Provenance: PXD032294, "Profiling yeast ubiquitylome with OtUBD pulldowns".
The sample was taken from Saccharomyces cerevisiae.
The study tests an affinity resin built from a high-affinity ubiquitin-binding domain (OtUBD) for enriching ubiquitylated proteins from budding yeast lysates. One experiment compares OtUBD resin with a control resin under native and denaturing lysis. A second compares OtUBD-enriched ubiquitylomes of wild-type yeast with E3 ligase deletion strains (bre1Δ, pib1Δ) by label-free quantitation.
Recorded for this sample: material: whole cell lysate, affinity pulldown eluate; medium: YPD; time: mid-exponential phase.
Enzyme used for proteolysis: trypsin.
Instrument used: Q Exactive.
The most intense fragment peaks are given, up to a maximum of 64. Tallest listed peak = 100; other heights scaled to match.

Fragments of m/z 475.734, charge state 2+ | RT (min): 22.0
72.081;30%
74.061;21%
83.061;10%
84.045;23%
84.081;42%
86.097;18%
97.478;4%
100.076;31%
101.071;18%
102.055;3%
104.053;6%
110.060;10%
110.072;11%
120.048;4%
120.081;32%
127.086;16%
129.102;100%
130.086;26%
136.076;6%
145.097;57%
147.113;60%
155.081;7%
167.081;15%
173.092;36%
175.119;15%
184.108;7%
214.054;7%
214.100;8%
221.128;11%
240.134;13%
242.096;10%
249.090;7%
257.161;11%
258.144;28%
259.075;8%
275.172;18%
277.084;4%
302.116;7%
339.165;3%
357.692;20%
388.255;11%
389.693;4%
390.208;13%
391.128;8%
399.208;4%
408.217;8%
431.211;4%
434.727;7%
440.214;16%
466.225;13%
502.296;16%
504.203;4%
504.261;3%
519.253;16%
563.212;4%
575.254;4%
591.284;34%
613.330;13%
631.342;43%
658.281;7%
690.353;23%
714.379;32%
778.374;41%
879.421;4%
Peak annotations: 147.113 y1 +K, 275.172 y2 +Q, 388.255 y3 +I, 502.296 y4 +N, 631.342 y5 +E, 778.374 y6 +M[Oxidation], 389.693 y6++, 879.421 y7 +T, 440.214 y7++, 173.092 b2 +AT, 563.212 b5 +M[Oxidation]EN, 129.102 y1-H2O, 130.086 y1-NH3, 257.161 y2-H2O, 258.144 y2-NH3, 613.330 y5-H2O, 714.379 y6-CH4SO, 357.692 y6-CH4SO++, 408.217 y7-CH4SO++, 431.211 y7-H2O++, 155.081 b2-H2O, 302.116 b3-H2O, 658.281 b6-H2O, 145.097 a2, 391.128 M[Oxidation]EN internal, 74.061 Imm-T, 84.045 Imm-E-H2O, 84.081 Imm-K-NH3, 86.097 Imm-L/I, 101.071 Imm-Q, 102.055 Imm-E, 104.053 Imm-M
Leading candidate: ATM[Oxidation]ENIQK
Match confidence: 0.99
Modified residues: oxidation on M3 | Molecular formula: C38H67N11O15S | Monoisotopic mass: 949.4539 Da | Bonds covered: 7 of 7 | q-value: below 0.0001 | From protein: Signal recognition particle subunit SRP54 (SRP54, P20424) | Position in protein: 326-333 | Organism: Saccharomyces cerevisiae | Measured neutral mass: 949.453 Da | Order taken from the database: none